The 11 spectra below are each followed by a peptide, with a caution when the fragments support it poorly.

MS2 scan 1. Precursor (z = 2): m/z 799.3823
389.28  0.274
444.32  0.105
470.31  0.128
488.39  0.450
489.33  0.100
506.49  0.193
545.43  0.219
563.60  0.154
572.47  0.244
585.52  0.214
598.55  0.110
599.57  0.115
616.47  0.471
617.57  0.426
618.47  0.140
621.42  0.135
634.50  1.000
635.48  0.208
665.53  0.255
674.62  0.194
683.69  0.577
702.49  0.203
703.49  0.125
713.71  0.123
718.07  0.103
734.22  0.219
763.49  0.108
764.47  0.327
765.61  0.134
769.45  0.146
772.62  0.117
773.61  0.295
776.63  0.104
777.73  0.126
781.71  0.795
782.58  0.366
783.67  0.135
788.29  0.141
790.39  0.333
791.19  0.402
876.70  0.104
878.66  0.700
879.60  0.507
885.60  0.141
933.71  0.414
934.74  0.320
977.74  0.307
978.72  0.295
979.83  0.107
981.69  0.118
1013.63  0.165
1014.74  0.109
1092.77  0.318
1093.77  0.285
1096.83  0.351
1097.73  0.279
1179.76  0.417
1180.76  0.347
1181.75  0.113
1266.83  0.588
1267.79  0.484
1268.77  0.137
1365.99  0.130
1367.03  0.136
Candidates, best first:
- MTVSSDVNFEELAR (secure, 99%)
Modifications: none; Residues the ladder does not order: E10-R14
Peak identities:
mz,ion
488.39,y4 or b5-H2O
506.49,b5
599.57,y5-H2O
617.57,y5
618.47,y5 isotope
621.42,b6
683.69,y12++
702.49,b7-H2O
734.22,y13++
764.47,y6
765.61,y6 isotope
790.39,parent-H2O++
878.66,y7
879.60,y7 isotope
977.74,y8
981.69,b9
1092.77,y9
1179.76,y10
1180.76,y10 isotope
1266.83,y11
1267.79,y11 isotope
1365.99,y12
1367.03,y12 isotope

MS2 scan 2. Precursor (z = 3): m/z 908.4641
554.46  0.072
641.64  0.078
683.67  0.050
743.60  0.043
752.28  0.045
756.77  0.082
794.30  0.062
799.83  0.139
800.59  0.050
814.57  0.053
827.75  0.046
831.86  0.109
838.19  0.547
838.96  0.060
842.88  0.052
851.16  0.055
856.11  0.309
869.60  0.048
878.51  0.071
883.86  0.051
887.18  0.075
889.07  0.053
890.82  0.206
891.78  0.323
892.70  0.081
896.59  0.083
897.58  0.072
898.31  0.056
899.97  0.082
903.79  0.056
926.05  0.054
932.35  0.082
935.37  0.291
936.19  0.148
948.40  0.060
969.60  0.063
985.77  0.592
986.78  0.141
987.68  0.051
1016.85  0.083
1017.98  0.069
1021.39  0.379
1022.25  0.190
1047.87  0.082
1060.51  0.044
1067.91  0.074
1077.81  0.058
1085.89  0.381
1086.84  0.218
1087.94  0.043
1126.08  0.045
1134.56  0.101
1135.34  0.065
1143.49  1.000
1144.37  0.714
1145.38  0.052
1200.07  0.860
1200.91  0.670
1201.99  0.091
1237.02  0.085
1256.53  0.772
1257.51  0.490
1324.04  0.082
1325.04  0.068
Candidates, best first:
- VLLLDEATSALDAESEHVVQEALDR (probable, 90%)
Modifications: none; Residues the ladder does not order: V1-L2, D12-R25
Peak identities:
mz,ion
554.46,b5
799.83,y14++
838.19,y23+++
856.11,y15++
891.78,y16++
935.37,y17++
985.77,y18++
1021.39,y19++
1085.89,y20++
1143.49,y21++
1256.53,y23++

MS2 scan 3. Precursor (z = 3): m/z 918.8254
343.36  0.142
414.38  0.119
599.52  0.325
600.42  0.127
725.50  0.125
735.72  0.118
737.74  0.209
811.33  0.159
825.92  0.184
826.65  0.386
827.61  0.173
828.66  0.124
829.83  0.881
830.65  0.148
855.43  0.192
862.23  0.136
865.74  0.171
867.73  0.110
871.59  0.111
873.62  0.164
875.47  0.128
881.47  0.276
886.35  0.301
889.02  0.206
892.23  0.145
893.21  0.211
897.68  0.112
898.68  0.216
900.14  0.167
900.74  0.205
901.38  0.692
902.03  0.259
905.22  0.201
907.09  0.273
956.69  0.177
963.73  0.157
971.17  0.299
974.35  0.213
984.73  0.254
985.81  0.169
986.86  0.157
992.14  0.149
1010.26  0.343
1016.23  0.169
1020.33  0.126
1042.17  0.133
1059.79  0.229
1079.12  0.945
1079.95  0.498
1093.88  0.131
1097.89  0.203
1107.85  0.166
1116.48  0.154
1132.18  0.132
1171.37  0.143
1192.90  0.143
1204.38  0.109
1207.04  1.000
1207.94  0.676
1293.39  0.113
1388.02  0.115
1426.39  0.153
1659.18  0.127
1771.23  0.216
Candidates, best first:
- AGIDPALVQEVFFGNVLSANLGQAPAR (probable, 90%)
Modifications: none; Residues the ladder does not order: A1-V8, G14-V16, N20-L21, G22-Q23, P25-R27
Peak identities:
mz,ion
343.36,y3
414.38,y4
599.52,y6
600.42,y6 isotope
737.74,b8
826.65,y8
827.61,y8 isotope
829.83,b16++
865.74,b9
881.47,y17++
886.35,b17++
897.68,y9
984.73,y10
985.81,y10 isotope
1093.88,b11
1097.89,y11
1171.37,b23++
1207.04,b24++
1388.02,b13
1771.23,b17

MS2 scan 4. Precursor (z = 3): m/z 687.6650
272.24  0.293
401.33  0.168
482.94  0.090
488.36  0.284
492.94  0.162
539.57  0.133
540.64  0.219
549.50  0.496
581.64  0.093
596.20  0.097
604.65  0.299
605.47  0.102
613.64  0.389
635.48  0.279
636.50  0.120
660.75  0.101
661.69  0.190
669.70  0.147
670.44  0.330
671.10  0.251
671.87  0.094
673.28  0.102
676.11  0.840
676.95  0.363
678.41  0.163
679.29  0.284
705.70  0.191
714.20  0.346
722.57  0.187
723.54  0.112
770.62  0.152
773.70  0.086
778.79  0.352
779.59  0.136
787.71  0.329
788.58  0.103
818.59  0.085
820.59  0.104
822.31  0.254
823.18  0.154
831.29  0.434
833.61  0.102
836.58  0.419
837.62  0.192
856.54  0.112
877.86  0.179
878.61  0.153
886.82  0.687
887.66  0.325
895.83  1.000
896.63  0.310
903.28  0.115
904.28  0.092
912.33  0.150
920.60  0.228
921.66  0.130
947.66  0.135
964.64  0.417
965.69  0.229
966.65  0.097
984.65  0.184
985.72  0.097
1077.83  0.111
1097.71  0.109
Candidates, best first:
- HTPGTFTNQLQNSFSEPR (secure, 99%)
Modifications: none; Residues the ladder does not order: H1-T2, P3-T7, P17-R18
Peak identities:
mz,ion
272.24,y2
401.33,y3
482.94,y8++
488.36,y4
492.94,b9++
539.57,y9++
549.50,b10++
613.64,b11++
635.48,y5
636.50,y5 isotope
660.75,y11++
670.44,b12++
714.20,b13++
722.57,y6
723.54,y6 isotope
787.71,b14++
831.29,b15++
836.58,y7
837.62,y7 isotope
856.54,b8
895.83,b16++
912.33,y16++
964.64,y8
965.69,y8 isotope
984.65,b9
985.72,b9 isotope
1097.71,b10

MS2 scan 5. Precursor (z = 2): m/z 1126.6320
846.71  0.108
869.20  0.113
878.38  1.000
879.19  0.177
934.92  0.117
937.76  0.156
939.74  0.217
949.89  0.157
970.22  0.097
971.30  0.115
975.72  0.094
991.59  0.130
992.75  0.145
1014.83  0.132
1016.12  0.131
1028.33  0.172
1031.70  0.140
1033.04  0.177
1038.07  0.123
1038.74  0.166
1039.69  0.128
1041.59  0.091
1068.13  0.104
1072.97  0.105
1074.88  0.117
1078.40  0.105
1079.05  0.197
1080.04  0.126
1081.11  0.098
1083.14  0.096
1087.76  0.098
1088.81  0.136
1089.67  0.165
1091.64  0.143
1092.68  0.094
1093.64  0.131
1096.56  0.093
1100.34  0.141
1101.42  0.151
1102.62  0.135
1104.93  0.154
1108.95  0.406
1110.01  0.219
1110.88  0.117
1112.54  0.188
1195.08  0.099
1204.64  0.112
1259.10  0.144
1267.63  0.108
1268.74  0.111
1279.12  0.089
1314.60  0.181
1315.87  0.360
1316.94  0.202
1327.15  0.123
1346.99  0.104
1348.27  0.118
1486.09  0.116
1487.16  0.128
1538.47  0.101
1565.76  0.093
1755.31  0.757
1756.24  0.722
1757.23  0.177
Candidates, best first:
- AVTLIPGDGIGPLVTGAVVEVM(ox)K (probable, 90%)
Modifications: oxidation on M22; Residues the ladder does not order: A1-L4, P6-D8, G9-I10, P12-V14, T15-K23
Peak identities:
mz,ion
878.38,y18++
934.92,y19++
937.76,b10
949.89,y9
1259.10,y12
1315.87,y13
1316.94,y13 isotope
1486.09,y15
1487.16,y15 isotope
1755.31,y18
1756.24,y18 isotope

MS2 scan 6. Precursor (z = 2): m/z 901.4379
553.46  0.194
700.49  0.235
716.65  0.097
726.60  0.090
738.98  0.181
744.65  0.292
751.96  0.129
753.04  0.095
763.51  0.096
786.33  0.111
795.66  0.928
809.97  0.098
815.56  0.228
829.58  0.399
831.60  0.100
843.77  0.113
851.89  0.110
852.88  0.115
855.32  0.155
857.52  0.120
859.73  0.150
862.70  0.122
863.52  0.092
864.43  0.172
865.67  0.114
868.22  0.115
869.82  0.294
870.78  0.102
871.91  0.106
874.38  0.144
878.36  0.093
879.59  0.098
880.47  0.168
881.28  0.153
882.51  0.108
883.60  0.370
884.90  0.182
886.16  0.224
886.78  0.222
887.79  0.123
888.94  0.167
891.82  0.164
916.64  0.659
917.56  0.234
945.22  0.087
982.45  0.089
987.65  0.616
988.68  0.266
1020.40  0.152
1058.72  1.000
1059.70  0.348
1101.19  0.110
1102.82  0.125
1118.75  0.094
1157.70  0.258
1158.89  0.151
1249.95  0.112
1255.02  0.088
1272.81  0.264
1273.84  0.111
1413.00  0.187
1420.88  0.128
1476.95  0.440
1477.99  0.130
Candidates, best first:
- VLIGM(ox)DVAASEFYNEK (secure, 99%)
Modifications: oxidation on M5; Residues the ladder does not order: V1-L2, G4-M5, N14-K16
Peak identities:
mz,ion
553.46,y4
700.49,y5
716.65,a7
726.60,b7-H2O
738.98,y13++
744.65,b7
795.66,y14++
815.56,b8
829.58,y6
886.78,b9
887.79,b9 isotope
916.64,y7
917.56,y7 isotope
987.65,y8
988.68,y8 isotope
1058.72,y9
1059.70,y9 isotope
1102.82,b11
1157.70,y10
1158.89,y10 isotope
1249.95,b12
1272.81,y11
1273.84,y11 isotope
1413.00,b13
1476.95,y13
1477.99,y13 isotope

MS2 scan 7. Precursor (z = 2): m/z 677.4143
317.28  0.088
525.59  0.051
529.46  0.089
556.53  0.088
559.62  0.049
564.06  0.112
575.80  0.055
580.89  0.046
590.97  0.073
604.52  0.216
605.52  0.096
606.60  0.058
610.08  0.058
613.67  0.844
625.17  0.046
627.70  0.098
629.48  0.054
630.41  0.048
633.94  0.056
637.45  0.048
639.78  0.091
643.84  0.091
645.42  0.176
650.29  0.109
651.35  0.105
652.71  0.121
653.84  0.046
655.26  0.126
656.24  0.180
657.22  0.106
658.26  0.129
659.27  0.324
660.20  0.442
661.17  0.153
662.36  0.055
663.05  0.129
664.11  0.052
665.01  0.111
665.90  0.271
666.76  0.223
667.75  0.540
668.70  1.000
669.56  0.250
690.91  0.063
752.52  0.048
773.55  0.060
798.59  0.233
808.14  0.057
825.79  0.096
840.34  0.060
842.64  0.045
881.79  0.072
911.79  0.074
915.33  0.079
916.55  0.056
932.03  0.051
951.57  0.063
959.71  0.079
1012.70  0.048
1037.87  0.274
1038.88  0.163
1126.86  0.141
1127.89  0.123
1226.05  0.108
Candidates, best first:
- KVNTLIRPDGLK (secure, 99%)
Modifications: none; Residues the ladder does not order: I6-R7, P8-D9, G10-K12
Peak identities:
mz,ion
317.28,y3
529.46,y5
556.53,b5
564.06,y10++
604.52,b11++ or y11-H2O++
613.67,y11++
652.71,b6-NH3
653.84,b6-NH3 isotope
668.70,parent-H2O++
798.59,y7
825.79,b7
911.79,y8
1012.70,y9
1037.87,b9
1038.88,b9 isotope
1126.86,y10
1127.89,y10 isotope
1226.05,y11

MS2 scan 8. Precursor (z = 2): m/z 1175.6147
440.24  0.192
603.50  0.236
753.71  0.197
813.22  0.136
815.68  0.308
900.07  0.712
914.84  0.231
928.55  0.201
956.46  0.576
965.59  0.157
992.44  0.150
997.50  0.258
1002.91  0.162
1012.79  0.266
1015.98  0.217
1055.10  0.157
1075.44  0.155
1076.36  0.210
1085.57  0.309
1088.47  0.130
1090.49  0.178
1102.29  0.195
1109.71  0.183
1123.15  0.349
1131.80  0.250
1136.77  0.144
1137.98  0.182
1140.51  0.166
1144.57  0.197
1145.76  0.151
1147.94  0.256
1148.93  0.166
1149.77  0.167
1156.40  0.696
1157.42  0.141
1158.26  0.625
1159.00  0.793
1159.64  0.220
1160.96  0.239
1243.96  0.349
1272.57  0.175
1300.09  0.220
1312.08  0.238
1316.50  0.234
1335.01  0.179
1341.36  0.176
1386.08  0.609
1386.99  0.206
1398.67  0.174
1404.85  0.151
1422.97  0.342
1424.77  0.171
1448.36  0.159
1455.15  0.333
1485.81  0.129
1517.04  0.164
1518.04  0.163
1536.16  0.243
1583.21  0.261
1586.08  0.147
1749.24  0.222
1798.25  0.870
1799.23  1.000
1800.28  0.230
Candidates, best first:
- YYILPDSLNLETLLVDDTPR (probable, 90%)
Modifications: none; Residues the ladder does not order: Y1-I3, P5-D6, S7-L8, N9-L10, E11-T12, L14-V15, D16-R20
Peak identities:
mz,ion
440.24,b3
603.50,y5
815.68,y7
928.55,y8
956.46,y17++
965.59,b8
1012.79,y9-NH3 or y18++
1085.57,y19-H2O++
1159.00,y10
1386.08,y12
1386.99,y12 isotope
1404.85,b12-H2O
1422.97,b12
1536.16,b13
1586.08,y14
1798.25,y16
1799.23,y16 isotope

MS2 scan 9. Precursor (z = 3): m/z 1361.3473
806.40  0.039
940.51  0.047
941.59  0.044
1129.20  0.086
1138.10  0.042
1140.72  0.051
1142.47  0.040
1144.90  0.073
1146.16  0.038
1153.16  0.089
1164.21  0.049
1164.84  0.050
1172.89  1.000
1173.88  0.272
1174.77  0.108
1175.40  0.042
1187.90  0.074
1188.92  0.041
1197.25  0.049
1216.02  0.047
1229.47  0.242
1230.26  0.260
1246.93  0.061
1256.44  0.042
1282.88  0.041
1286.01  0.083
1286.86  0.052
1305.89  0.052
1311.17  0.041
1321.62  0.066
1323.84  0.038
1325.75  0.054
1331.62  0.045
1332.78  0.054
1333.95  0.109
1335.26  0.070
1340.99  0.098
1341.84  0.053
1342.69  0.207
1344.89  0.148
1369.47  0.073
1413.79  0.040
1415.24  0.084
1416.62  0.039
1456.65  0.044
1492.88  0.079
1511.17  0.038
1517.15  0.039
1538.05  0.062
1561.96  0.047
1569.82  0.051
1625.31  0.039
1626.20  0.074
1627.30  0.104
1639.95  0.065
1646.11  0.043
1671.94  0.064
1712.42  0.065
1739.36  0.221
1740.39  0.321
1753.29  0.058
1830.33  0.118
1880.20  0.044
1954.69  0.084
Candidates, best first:
- VIIVPDYNVSVAEILIPGSELSEQISTAGM(ox)EASGTSNM(ox)K (uncertain, 60%)
Peak identities:
mz,ion
1144.90,y11
1172.89,y23++
1229.47,y24++
1286.01,y25++
1626.20,b15
1739.36,b16

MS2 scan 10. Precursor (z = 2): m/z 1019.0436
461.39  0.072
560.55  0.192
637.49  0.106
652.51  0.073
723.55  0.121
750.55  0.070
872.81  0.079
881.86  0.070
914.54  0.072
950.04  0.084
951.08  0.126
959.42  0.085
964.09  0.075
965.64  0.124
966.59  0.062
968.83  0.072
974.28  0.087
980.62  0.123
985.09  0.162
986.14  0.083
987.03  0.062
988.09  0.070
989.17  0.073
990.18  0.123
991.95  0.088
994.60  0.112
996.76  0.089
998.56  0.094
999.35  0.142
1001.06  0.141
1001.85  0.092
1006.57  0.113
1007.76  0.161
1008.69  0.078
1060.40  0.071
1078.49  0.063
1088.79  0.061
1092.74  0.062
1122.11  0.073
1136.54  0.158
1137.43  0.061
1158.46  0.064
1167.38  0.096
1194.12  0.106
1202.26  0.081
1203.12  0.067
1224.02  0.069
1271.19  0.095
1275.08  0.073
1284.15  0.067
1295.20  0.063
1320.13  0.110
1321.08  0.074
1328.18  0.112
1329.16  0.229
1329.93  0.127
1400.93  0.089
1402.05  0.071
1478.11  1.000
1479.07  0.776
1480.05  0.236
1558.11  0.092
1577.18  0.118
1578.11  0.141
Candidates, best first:
- SM(ox)IIVPEMIGSIIGVYNGK (probable, 90%)
Modifications: oxidation on M2; Residues the ladder does not order: S1-I4, P6-I9, G10-I12, G14-K19
Peak identities:
mz,ion
461.39,b4
560.55,b5
637.49,y6
750.55,y7
1007.76,y10
1008.69,y10 isotope
1400.93,b13
1402.05,b13 isotope
1478.11,y14
1479.07,y14 isotope
1577.18,y15
1578.11,y15 isotope

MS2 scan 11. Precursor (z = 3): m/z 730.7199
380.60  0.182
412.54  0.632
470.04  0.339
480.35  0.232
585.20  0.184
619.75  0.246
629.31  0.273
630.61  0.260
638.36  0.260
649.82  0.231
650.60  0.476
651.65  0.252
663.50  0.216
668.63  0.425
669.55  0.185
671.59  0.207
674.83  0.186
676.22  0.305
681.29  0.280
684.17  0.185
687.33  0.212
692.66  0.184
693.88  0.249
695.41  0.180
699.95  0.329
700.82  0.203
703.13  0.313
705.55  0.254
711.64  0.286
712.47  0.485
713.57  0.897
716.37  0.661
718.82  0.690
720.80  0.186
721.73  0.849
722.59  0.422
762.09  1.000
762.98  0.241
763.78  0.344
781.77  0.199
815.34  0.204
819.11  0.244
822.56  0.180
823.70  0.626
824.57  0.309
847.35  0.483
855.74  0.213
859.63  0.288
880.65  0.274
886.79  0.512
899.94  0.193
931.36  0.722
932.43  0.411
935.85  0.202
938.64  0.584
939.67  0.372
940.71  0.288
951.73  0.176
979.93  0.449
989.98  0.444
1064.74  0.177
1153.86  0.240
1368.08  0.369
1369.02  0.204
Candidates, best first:
- VLSVVGLLQDEVDPM(ox)VSVM(ox)K (probable, 90%)
Modifications: oxidation on M15 and oxidation on M19; Residues the ladder does not order: V1-L2, S3-V5, G6-L7, Q9-E11, P14-V16, V18-K20
Peak identities:
mz,ion
412.54,y7++
470.04,y8++
480.35,y4
650.60,b7-H2O
651.65,b7-H2O isotope
668.63,b7
669.55,b7 isotope
705.55,y12++
762.09,y13++
781.77,b8
823.70,y7
824.57,y7 isotope
847.35,y15++
899.94,b17++
938.64,y8
939.67,y8 isotope
989.98,y18++
1153.86,b11
1368.08,b13
1369.02,b13 isotope

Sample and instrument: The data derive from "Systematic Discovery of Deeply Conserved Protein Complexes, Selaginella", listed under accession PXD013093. Taxon: Selaginella moellendorffii. Enzyme used for proteolysis: trypsin. The experiment used Orbitrap Fusion Lumos as its mass spectrometer. Expect fragment mass errors of up to 0.5 m/z.